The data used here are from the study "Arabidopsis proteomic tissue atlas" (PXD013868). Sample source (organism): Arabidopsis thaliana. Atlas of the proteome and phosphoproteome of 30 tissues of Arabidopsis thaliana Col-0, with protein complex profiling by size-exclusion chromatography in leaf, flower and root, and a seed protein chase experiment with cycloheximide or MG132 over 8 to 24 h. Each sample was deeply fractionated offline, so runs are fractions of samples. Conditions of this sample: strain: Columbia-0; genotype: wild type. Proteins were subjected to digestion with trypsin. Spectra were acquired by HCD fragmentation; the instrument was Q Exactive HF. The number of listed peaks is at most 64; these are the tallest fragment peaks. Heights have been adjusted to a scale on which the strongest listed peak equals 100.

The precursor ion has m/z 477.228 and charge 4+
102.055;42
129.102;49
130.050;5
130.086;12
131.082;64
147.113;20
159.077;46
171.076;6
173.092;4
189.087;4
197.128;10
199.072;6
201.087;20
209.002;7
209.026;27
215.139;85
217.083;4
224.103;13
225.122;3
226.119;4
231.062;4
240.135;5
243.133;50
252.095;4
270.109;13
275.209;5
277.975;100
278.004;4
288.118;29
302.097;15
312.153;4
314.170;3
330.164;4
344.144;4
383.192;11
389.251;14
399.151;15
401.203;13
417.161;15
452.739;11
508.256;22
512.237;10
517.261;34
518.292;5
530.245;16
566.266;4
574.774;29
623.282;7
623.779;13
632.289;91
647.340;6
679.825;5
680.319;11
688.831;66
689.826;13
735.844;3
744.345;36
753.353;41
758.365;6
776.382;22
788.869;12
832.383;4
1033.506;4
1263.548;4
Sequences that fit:
* IESAELDDEKEEENKK (high, 99%)
PTMs: none; Formula: C78H128N20O35; Theoretical neutral mass: 1904.8851 Da; Share of listed intensity explained: 81%; Bond coverage: 14 of 15; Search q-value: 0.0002; Neutral mass: 1904.883 Da
Annotated peaks:
102.055;42 "immonium E"
129.102;49 "y1-H2O"
130.050;5 "n/a"
130.086;12 "y1-NH3"
131.082;64 "int SA-CO"
147.113;20 "y1"
159.077;46 "int SA"
171.076;6 "n/a"
173.092;4 "int AE-CO"
189.087;4 "int ES-CO"
197.128;10 "n/a"
199.072;6 "int ES-H2O"
201.087;20 "int AE"
209.002;7 "n/a"
209.026;27 "n/a"
215.139;85 "a2"
217.083;4 "int ES"
224.103;13 "n/a"
225.122;3 "b2-H2O"
226.119;4 "n/a"
231.062;4 "int DD"
240.135;5 "n/a"
243.133;50 "b2"
252.095;4 "n/a"
270.109;13 "int ESA-H2O"
275.209;5 "y2"
277.975;100 "n/a"
278.004;4 "n/a"
288.118;29 "int ESA"
302.097;15 "n/a"
312.153;4 "b3-H2O"
314.170;3 "int AEL"
330.164;4 "b3"
344.144;4 "int LDD"
383.192;11 "b4-H2O"
389.251;14 "y3"
399.151;15 "n/a"
401.203;13 "b4"
417.161;15 "int ESAE"
452.739;11 "y7++"
508.256;22 "y8-H2O++"
512.237;10 "b5-H2O"
517.261;34 "y8++"
518.292;5 "y4"
530.245;16 "b5"
566.266;4 "y9-NH3++"
574.774;29 "y9++"
623.282;7 "y10-H2O++"
623.779;13 "y10-NH3++"
632.289;91 "y10++"
647.340;6 "y5"
679.825;5 "y11-H2O++"
680.319;11 "y11-NH3++"
688.831;66 "y11++"
689.826;13 "n/a"
735.844;3 "n/a"
744.345;36 "y12-H2O++"
753.353;41 "y12++"
758.365;6 "b7"
776.382;22 "y6"
788.869;12 "y13++"
832.383;4 "y14++"
1033.506;4 "y8"
1263.548;4 "n/a"